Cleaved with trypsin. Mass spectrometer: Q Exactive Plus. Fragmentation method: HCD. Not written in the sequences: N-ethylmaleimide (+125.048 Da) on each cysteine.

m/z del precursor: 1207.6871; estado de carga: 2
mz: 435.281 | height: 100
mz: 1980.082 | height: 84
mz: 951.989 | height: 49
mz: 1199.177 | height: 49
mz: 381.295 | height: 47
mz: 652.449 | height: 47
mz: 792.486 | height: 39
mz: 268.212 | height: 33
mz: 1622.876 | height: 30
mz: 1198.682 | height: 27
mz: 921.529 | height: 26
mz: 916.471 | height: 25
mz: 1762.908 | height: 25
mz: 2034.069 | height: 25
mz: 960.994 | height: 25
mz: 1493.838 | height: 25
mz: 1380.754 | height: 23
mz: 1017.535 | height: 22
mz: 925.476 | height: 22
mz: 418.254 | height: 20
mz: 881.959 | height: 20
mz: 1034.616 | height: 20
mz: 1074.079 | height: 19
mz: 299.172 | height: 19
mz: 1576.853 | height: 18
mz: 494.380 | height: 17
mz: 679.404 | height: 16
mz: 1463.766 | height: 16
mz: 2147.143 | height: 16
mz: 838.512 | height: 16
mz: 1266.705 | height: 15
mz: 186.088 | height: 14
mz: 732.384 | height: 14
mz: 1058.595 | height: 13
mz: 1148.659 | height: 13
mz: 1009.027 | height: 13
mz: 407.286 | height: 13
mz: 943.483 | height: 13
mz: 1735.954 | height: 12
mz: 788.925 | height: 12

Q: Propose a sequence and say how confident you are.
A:
1. K[+8.0142]GQLPFIELNGEEIADSAIIIK[+8.0142], probability 0.99

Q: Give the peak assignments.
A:
186.088,int GQ
268.212,y2
299.172,int GQL
381.295,y3
407.286,a4
418.254,b4-NH3
435.281,b4
494.380,y4
652.449,y6
679.404,b6
732.384,b13++
788.925,b14++
792.486,b7
838.512,y8
881.959,b16++
916.471,b17-H2O++
921.529,b8
925.476,b17++
951.989,b18-H2O++
960.994,b18++
1009.027,b19-NH3++
1017.535,b19++
1034.616,b9
1074.079,b20++
1148.659,b10
1198.682,p-H2O++
1199.177,p-NH3++
1266.705,y12
1380.754,y13
1463.766,b13
1493.838,y14
1576.853,b14
1622.876,y15
1735.954,y16
1762.908,b16
1980.082,y18
2034.069,b19
2147.143,b20

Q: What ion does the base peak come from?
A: Ion: b4. m/z: 435.281. Corresponds to the first 4 residues (KGQL), charge 1+.

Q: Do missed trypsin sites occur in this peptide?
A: No, none.